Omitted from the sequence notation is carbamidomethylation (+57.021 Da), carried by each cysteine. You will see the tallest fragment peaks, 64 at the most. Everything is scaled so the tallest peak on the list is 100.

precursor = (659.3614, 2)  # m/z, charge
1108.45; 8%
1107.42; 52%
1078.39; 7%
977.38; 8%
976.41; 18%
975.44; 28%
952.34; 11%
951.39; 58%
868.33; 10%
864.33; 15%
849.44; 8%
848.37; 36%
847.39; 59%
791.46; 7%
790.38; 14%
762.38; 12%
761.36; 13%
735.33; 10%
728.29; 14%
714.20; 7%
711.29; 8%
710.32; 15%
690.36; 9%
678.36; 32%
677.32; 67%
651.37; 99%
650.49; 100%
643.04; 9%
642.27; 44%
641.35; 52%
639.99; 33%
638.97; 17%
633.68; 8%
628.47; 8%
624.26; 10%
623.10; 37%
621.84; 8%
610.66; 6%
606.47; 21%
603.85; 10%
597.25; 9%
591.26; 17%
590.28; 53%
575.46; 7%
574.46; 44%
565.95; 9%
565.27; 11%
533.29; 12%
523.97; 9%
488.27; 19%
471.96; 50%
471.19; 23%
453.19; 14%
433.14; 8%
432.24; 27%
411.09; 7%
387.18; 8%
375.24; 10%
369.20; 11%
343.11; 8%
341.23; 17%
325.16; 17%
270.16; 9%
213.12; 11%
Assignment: VATAQGLSGTGSLR (confidence 0.99)
PTMs: none
Chemical formula: C54H96N18O20
Precursor error: +2.6 ppm
Matched intensity: 52%
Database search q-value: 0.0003
Measured neutral mass: 1316.708 Da
Order not fixed by the main ion series: V1-A2, S12-R14
Fragment matches:
1108.45; 8% <unknown>
1107.42; 52% <unknown>
1078.39; 7% <unknown>
977.38; 8% <unknown>
976.41; 18% <y10 isotope>
975.44; 28% <y10>
952.34; 11% <unknown>
951.39; 58% <unknown>
868.33; 10% <b10-H2O>
864.33; 15% <unknown>
849.44; 8% <unknown>
848.37; 36% <y9 isotope>
847.39; 59% <y9>
791.46; 7% <y8 isotope>
790.38; 14% <y8>
762.38; 12% <unknown>
761.36; 13% <unknown>
735.33; 10% <unknown>
728.29; 14% <b8>
714.20; 7% <unknown>
711.29; 8% <unknown>
710.32; 15% <b8-H2O>
690.36; 9% <unknown>
678.36; 32% <y7 isotope>
677.32; 67% <y7>
651.37; 99% <unknown>
650.49; 100% <prec-H2O++>
643.04; 9% <unknown>
642.27; 44% <unknown>
641.35; 52% <b7>
639.99; 33% <unknown>
638.97; 17% <unknown>
633.68; 8% <unknown>
628.47; 8% <unknown>
624.26; 10% <unknown>
623.10; 37% <unknown>
621.84; 8% <unknown>
610.66; 6% <unknown>
606.47; 21% <unknown>
603.85; 10% <unknown>
597.25; 9% <unknown>
591.26; 17% <y6 isotope>
590.28; 53% <y6>
575.46; 7% <unknown>
574.46; 44% <y12++>
565.95; 9% <unknown>
565.27; 11% <unknown>
533.29; 12% <y5>
523.97; 9% <y11++>
488.27; 19% <y10++>
471.96; 50% <unknown>
471.19; 23% <b5>
453.19; 14% <b5-H2O>
433.14; 8% <y4 isotope>
432.24; 27% <y4>
411.09; 7% <unknown>
387.18; 8% <unknown>
375.24; 10% <y3>
369.20; 11% <unknown>
343.11; 8% <b4>
341.23; 17% <unknown>
325.16; 17% <b4-H2O>
270.16; 9% <y2-H2O>
213.12; 11% <unknown>

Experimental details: The peptides result from digestion with trypsin. Dissociation method: CID. Low-resolution MS/MS; allow 0.5 m/z on fragment masses.